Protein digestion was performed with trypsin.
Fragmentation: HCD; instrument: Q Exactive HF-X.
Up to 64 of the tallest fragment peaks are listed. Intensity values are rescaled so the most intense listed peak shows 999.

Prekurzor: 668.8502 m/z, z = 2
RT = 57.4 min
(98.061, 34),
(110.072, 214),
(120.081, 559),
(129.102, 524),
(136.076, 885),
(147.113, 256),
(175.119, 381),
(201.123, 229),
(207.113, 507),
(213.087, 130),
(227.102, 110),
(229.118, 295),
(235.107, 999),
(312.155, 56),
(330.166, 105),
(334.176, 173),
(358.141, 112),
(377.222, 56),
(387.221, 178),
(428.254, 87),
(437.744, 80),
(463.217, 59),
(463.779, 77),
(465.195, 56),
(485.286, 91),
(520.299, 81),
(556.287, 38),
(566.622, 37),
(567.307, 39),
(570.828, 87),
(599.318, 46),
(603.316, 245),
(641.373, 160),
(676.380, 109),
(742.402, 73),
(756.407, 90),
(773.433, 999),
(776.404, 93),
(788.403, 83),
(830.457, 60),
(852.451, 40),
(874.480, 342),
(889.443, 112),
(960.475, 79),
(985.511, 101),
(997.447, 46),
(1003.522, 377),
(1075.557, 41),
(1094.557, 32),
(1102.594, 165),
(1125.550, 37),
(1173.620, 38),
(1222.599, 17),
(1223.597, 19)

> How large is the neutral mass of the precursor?
A neutral mass of 1335.686 Da follows from (m/z − 1.00728) × 2.

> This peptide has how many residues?
Number of residues: 12.

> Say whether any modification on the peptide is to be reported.
None to report.

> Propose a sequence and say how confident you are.
YAVETPGVTIMR (secure)

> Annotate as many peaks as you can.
{"136.076": "Imm-Y", "175.119": "y1", "201.123": "internal-VT", "207.113": "a2", "229.118": "internal-VE", "235.107": "b2", "312.155": "internal-VET-H2O", "330.166": "internal-VET", "334.176": "b3", "387.221": "y7^2", "437.744": "y8^2", "463.217": "b4", "599.318": "internal-PGVTIM", "676.380": "y6", "756.407": "y7-NH3", "773.433": "y7", "874.480": "y8", "985.511": "y9-H2O", "1003.522": "y9", "1102.594": "y10", "1173.620": "y11"}
Probable second peptide in the scan: TANLDKEVNKGDILVVATGQPEMVK, charge 4, m/z 668.11; its peaks: y1 147.113, y3 377.222, y5 603.316, y8 889.443, y9 960.475